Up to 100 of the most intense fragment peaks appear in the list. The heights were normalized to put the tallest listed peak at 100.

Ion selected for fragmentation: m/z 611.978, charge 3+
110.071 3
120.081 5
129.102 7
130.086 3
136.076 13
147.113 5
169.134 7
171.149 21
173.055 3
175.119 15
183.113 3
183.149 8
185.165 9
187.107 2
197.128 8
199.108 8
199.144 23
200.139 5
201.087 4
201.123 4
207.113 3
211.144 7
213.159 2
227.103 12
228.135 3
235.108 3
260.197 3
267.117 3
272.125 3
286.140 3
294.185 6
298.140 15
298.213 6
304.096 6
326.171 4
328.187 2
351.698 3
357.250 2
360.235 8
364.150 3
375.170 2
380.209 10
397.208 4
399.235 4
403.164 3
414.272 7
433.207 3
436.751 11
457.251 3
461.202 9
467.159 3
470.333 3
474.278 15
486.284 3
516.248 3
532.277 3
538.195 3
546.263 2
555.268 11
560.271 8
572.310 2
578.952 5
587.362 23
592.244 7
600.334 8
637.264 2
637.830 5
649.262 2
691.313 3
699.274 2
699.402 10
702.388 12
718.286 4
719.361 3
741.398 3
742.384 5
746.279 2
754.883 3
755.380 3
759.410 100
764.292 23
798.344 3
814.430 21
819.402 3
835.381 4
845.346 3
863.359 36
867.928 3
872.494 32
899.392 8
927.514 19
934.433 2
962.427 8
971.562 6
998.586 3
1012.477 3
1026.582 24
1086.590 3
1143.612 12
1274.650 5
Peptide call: VPEAYMGDVIGDINGKR
Assignment confidence: firm
Could also be: none found
PTMs: none
Monoisotopic mass: 1832.9091 Da
Intensity explained: 64%
Bond coverage: 15 of 16
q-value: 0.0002
Ions assigned:
175.119 y_1
360.235 y_3
474.278 y_4
587.362 y_5
294.185 y_5(2+)
702.388 y_6
351.698 y_6(2+)
759.410 y_7
380.209 y_7(2+)
872.494 y_8
436.751 y_8(2+)
971.562 y_9
486.284 y_9(2+)
1086.590 y_10
1143.612 y_11
572.310 y_11(2+)
1274.650 y_12
637.830 y_12(2+)
719.361 y_13(2+)
754.883 y_14(2+)
819.402 y_15(2+)
867.928 y_16(2+)
578.952 y_16(3+)
197.128 b_2
326.171 b_3
397.208 b_4
560.271 b_5
691.313 b_6
863.359 b_8
962.427 b_9
457.251 y_4-NH3
741.398 y_7-H2O
742.384 y_7-NH3
845.346 b_8-H2O
169.134 a_2
532.277 a_5
934.433 a_9
173.055 int(GD)
185.165 int(VI-CO)
199.108 int(PE-CO)
200.139 int(IN-CO)
201.087 int(EA)
207.113 int(AY-CO)
213.159 int(VI)
227.103 int(PE)
228.135 int(IN)
235.108 int(AY)
272.125 int(GDV)
286.140 int(IGD)
298.140 int(PEA)
304.096 int(MGD)
328.187 int(DVI)
364.150 int(EAY)
403.164 int(MGDV)
461.202 int(PEAY)
467.159 int(YMGD)
592.244 int(PEAYM)
649.262 int(PEAYMG)
136.076 Y immonium
755.380 y_14(2+) 13C
Probably mixed in: VVVIDVGEGPIK, 2+, precursor 612.86. Ions: y_1 147.113, b_2 199.144, y_2 260.197, b_3 298.213, y_3 357.250, y_4 414.272, y_6 600.334, y_7 699.402, y_8 814.430, y_9 927.514, y_10 1026.582

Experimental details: Protease: trypsin. The peptide ions were fragmented by HCD; the mass spectrometer was Orbitrap Exploris 480.